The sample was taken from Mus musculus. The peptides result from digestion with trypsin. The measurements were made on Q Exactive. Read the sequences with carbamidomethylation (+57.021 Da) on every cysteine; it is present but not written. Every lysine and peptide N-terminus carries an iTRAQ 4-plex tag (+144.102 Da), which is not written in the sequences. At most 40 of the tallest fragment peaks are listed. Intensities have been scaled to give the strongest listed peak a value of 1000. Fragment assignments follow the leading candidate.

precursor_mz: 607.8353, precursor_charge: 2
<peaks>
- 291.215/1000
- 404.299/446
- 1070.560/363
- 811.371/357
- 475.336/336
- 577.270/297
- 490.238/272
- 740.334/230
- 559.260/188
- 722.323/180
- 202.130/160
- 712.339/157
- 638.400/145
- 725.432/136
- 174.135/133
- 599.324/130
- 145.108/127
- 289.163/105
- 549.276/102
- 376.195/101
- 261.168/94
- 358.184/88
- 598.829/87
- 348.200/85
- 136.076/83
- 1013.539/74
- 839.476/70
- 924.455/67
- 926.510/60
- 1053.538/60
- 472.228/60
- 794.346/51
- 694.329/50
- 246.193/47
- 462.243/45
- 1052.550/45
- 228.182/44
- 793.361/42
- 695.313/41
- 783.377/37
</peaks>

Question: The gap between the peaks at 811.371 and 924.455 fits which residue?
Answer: Spacing 113.084 -> leucine or isoleucine (L/I), residue mass 113.084.

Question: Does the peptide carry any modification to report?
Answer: No, nothing to report.

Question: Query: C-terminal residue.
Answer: K, lysine.

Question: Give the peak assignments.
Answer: {"y1 +K": 291.215, "y2 +I": 404.299, "y3 +A": 475.336, "y4 +Y": 638.400, "y5 +S": 725.432, "y6 +N": 839.476, "y7 +S": 926.510, "y8 +S": 1013.539, "b1 +G": 202.130, "b2 +S": 289.163, "b3 +S": 376.195, "b4 +N": 490.238, "b5 +S": 577.270, "b6 +Y": 740.334, "b7 +A": 811.371, "b8 +I": 924.455, "b3-H2O": 358.184, "b4-H2O": 472.228, "b5-H2O": 559.260, "b6-H2O": 722.323, "b7-H2O": 793.361, "b7-NH3": 794.346, "a1": 174.135, "a2": 261.168, "a3": 348.200, "a4": 462.243, "a5": 549.276, "a6": 712.339, "a7": 783.377, "precursor-H2O 2+": 598.829, "precursor-NH3 2+": 599.324, "immonium Y": 136.076, "intact tag": 145.108}

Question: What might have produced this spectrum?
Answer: GSSNSYAIK [0.99]

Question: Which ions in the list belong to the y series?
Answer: y1, y2, y3, y4, y5, y6, y7 and y8.

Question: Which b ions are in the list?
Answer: b1, b2, b3, b4, b5, b6, b7 and b8.